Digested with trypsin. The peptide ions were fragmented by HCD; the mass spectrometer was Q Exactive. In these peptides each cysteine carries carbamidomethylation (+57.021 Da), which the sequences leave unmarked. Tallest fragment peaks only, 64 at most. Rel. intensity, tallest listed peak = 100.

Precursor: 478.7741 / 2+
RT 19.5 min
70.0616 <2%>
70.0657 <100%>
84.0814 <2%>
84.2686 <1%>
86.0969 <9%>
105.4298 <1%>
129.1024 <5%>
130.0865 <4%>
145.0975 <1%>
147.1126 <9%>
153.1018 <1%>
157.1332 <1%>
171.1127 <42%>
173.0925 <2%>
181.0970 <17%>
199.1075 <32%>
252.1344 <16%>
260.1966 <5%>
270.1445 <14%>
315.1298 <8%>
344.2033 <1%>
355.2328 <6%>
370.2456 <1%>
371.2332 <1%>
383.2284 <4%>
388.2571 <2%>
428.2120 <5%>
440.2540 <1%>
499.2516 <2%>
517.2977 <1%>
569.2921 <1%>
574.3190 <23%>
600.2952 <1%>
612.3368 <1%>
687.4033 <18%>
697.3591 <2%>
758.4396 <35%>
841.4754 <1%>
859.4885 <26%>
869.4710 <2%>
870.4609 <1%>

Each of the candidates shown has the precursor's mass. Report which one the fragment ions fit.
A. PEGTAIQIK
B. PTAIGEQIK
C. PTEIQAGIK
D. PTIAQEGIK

Option B.

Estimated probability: 99%
Marked peaks:
147.11	y1
260.20	y2
388.26	y3
517.30	y4
574.32	y5
687.40	y6
344.20	y6++
758.44	y7
859.49	y8
199.11	b2
270.14	b3
383.23	b4
440.25	b5
569.29	b6
129.10	y1-H2O
130.09	y1-NH3
370.25	y3-H2O
841.48	y8-H2O
181.10	b2-H2O
252.13	b3-H2O
171.11	a2
355.23	a4
145.10	int. TA-CO
173.09	int. TA
315.13	int. GEQ
428.21	int. IGEQ
70.07	imm. P
84.08	imm. K-NH3
86.10	imm. L/I